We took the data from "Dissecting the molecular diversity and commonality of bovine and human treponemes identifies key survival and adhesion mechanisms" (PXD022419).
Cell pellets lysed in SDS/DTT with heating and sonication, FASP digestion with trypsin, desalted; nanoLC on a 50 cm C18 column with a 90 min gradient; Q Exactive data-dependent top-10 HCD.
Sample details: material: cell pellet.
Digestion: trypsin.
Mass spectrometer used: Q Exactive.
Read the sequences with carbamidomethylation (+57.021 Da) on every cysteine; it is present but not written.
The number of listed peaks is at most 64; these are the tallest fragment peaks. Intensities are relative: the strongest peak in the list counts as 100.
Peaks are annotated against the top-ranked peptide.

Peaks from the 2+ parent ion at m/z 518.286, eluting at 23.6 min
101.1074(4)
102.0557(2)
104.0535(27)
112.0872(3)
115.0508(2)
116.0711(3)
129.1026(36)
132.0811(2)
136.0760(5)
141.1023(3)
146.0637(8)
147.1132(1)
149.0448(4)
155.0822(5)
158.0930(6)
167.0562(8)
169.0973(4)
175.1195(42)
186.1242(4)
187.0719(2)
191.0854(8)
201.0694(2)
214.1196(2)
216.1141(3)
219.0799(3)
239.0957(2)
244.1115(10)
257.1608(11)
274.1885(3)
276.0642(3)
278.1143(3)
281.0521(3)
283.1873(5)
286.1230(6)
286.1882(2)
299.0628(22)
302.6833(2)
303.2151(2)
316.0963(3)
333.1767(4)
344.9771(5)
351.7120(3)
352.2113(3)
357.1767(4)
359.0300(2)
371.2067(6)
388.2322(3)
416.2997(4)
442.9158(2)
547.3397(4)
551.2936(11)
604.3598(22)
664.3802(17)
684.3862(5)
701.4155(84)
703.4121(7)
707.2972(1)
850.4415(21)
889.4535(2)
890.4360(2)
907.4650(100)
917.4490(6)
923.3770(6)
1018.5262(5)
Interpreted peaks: 175.1195 is y1+ +R, 274.1885 is y2+ +V, 388.2322 is y3+ +N, 551.2936 is y4+ +Y, 664.3802 is y5+ +L, 850.4415 is y7+ +GE, 907.4650 is y8+ +G, 186.1242 is b2+ +KG, 158.0930 is y1-NH3+, 257.1608 is y2-NH3+, 371.2067 is y3-NH3+, 889.4535 is y8-H2O+, 890.4360 is y8-NH3+, 169.0973 is b2-NH3+, 101.1074 is a1+, 115.0508 is internal GG, 187.0719 is internal GE, 214.1196 is internal NV, 278.1143 is internal YN, 357.1767 is internal GGEL, 102.0557 is immonium E, 112.0872 is immonium R-NH3, 136.0760 is immonium Y
Potential peptides:
1) KGGELYNVR (firm, 99%)
Molecular formula: C45H74N14O14; Bond coverage: 7 of 8; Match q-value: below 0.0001
Probably co-isolated: MSDPGMIKR (2+), giving 219.0799 is b2+, 303.2151 is y2+, 416.2997 is y3+, 547.3397 is y4+, 604.3598 is y5+, 701.4155 is y6+